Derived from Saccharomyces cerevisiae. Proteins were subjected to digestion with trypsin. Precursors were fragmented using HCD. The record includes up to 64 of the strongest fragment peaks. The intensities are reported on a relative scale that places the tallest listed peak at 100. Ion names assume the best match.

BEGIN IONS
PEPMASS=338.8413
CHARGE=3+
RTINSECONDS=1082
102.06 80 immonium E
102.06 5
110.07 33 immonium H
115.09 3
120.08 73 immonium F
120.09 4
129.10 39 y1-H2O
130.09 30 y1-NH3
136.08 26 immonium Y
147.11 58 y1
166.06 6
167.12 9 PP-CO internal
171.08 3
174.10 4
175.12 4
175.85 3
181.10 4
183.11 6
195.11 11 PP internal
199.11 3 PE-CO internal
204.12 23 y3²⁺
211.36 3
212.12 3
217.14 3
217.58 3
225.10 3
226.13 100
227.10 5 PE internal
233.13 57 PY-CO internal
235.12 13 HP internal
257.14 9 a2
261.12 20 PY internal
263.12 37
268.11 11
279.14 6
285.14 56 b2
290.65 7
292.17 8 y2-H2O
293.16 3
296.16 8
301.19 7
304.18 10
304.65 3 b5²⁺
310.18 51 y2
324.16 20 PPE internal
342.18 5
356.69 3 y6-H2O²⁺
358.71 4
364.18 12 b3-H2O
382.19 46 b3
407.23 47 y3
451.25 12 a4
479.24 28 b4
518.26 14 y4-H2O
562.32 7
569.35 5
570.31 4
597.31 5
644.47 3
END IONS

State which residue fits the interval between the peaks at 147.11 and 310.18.
Gap of 163.07 observed, consistent with residue mass 163.06 for tyrosine (Y).

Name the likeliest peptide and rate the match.
FHPPEPYK [almost certain]